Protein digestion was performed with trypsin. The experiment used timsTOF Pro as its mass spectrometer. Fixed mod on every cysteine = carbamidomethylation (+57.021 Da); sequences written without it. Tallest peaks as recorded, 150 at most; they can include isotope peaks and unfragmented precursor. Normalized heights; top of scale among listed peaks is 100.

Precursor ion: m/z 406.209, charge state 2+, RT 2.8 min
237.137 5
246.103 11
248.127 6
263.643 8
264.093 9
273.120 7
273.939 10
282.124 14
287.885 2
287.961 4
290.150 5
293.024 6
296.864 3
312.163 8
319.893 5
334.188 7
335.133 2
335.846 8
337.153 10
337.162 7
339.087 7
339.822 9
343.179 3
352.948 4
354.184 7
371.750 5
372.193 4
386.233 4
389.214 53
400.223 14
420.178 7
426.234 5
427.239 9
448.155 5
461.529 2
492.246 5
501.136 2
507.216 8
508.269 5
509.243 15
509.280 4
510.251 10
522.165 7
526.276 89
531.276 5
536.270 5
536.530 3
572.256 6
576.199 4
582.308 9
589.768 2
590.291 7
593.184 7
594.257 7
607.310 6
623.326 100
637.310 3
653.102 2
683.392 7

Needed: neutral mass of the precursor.
810.403 Da. Working: subtract the proton mass 1.00728 from the m/z, then multiply by 2.

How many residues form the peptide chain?
7 residues in total.

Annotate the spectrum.
mz,ion
237.137,internal HV
263.643,y4^2
273.120,y2-NH3
290.150,y2
312.163,y5^2
334.188,internal PHV
354.184,y6-NH3^2
372.193,y3-NH3
389.214,y3
508.269,y4-H2O
509.243,y4-NH3
510.251,y4-NH3 M+1
526.276,y4
623.326,y5

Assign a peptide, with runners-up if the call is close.
STPHVDR [highly likely, 90%]

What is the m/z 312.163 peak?
The peak at m/z 312.163 is y5^2: the last 5 residues (PHVDR), charge 2+.

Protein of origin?
Uncharacterized protein (BruAb1_1798, Q57B70), residues 475 to 481.

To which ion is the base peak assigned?
The peak at m/z 623.326 comes from y5, that is, the last 5 residues (PHVDR), charge 1+.